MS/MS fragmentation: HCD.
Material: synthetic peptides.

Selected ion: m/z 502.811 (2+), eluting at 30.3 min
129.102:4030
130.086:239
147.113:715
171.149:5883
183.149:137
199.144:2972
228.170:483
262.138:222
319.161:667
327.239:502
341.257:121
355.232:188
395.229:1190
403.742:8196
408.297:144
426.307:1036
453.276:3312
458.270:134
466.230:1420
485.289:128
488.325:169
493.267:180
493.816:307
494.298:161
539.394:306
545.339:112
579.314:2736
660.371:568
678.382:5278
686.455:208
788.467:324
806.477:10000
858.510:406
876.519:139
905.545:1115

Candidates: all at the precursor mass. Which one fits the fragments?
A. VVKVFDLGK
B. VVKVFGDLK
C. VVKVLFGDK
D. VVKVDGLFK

Select C (VVKVLFGDK). Per candidate, the matched b and y ions number 11 for A, 11 for B, 16 for C and 11 for D.

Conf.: 0.99
Assignments: y7 806.477, y7++ 403.742, a2 171.149, y6 678.382, y1-H2O 129.102, y8++ 453.276, b2 199.144, y5 579.314, y4 466.230, y7-NH3++ 395.229, y8 905.545, b4 426.307, y1 147.113, y3 319.161, y6-H2O 660.371, b3 327.239, int VK 228.170, b8 858.510, y7-H2O 788.467, b5 539.394, y1-NH3 130.086, y2 262.138, b6 686.455, int KVLF 488.325, precursor-NH3++ 494.298, b4-H2O 408.297, int KVL 341.257